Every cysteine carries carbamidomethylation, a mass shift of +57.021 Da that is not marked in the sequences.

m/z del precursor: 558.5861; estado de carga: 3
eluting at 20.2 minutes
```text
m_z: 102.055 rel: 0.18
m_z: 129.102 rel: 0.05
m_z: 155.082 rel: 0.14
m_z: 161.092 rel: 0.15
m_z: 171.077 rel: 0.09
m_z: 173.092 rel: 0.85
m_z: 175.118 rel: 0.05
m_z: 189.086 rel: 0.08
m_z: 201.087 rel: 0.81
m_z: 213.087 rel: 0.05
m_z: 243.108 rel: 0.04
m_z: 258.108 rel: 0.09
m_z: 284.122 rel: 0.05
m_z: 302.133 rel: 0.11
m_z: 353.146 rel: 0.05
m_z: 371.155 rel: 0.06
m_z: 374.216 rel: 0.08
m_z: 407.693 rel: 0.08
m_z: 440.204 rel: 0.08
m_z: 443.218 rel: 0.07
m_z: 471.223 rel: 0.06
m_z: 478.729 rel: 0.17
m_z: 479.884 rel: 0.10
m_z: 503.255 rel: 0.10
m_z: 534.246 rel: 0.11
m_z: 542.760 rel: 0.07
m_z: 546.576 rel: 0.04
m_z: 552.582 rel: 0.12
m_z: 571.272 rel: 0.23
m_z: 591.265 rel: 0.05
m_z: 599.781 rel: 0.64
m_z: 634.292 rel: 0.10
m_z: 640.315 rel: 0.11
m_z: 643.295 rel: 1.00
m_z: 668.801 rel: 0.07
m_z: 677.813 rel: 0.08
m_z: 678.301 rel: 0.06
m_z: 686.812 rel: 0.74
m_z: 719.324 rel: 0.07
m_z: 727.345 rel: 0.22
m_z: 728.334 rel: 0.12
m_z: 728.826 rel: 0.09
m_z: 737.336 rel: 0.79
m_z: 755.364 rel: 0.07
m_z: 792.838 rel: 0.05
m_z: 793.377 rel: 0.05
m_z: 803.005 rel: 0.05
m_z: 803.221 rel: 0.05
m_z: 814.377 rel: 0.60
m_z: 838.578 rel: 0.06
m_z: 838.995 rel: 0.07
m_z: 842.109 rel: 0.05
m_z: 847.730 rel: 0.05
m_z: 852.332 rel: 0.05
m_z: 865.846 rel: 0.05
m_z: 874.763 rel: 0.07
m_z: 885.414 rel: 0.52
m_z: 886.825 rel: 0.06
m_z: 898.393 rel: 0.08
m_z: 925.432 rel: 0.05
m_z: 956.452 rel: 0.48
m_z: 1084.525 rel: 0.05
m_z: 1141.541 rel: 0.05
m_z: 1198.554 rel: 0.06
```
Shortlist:
- AETSSGGQAASSHEQAR, probability 99%
PTMs: none | Precursor error: -2.2 ppm | Bonds covered: 14 of 16 | Protein: Filaggrin (FLG, P20930) | Protein's organism: Homo sapiens | Measured neutral mass: 1672.736 Da | Order not shown by the fragments: A1-E2, Q15-A16
Peak assignments: {"y1": 175.118, "y3": 374.216, "y4": 503.255, "y5": 640.315, "y6": 727.345, "y7": 814.377, "y7(2+)": 407.693, "y8": 885.414, "y9": 956.452, "y9(2+)": 478.729, "y10(2+)": 542.760, "y11": 1141.541, "y11(2+)": 571.272, "y12": 1198.554, "y12(2+)": 599.781, "y13(2+)": 643.295, "y14(2+)": 686.812, "y15(2+)": 737.336, "b2": 201.087, "b3": 302.133, "y10-17(2+)": 534.246, "y12-17(2+)": 591.265, "y13-18(2+)": 634.292, "y14-18(2+)": 677.813, "y14-17(2+)": 678.301, "y15-18(2+)": 728.334, "y15-17(2+)": 728.826, "b3-18": 284.122, "b4-18": 371.155, "a2": 173.092, "prec-18(3+)": 552.582, "int TS-28": 161.092, "int TS-18": 171.077, "int TS": 189.086, "int GGQ": 243.108, "int EQ": 258.108, "imm. E": 102.055}

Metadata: Taxon: Homo sapiens. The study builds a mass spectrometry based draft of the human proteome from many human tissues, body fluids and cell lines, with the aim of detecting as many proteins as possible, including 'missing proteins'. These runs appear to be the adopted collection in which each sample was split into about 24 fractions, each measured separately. Fragmentation mode: HCD.